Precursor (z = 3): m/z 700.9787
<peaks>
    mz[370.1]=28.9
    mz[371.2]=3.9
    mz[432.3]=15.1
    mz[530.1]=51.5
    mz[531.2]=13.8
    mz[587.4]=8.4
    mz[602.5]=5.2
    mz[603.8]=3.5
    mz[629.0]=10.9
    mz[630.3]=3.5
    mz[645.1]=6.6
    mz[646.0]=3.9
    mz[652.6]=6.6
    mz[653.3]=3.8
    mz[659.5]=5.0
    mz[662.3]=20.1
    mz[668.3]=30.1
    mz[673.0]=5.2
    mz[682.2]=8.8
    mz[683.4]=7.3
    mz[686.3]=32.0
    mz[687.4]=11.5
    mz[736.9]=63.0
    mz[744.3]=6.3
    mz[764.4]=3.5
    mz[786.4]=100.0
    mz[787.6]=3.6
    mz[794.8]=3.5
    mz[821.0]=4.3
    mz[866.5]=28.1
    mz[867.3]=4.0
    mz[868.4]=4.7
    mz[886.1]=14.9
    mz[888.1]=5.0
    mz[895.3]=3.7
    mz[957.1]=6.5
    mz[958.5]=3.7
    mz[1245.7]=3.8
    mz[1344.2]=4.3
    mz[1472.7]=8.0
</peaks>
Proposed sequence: VQPYVVSLAEEDAAVC(cam)PSS(ph)
Confidence: 90%
Could also be: VQPYVVSLAEEDAAVC(cam)PS(ph)S, 5%
The peaks do not settle the modification site.
Modifications: carbamidomethylation on C16 and phosphorylation on S19
Molecular formula: C87H138N21O35PS
Monoisotopic mass: 2099.9123 Da
Bonds covered: 7 of 18
Stretches of unproven order: V1-V5, S7-E11, D12-A14, P17-S18
Interpreted peaks (best match): 370.1 is y3, 371.2 is y3 13C, 432.3 is y4-H3PO4, 530.1 is y4, 587.4 is b5, 629.0 is y5, 668.3 is precursor-H3PO4 3+, 682.2 is y6-H2O, 686.3 is b6, 687.4 is b6 13C, 736.9 is b14 2+, 786.4 is b15 2+, 866.5 is b16 2+, 886.1 is y8, 958.5 is b18 2+, 1472.7 is b14

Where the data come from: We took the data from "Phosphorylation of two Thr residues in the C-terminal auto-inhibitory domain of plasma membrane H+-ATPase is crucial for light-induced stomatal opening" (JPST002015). In terms of species, the sample is from Arabidopsis thaliana. Recorded for this sample: material: guard cell protoplasts; extract: phosphopeptides (HAMMOC enrichment). Proteins were digested with trypsin. Tandem mass spectra were obtained on LTQ Orbitrap. Fragment m/z values are accurate only to about 0.5.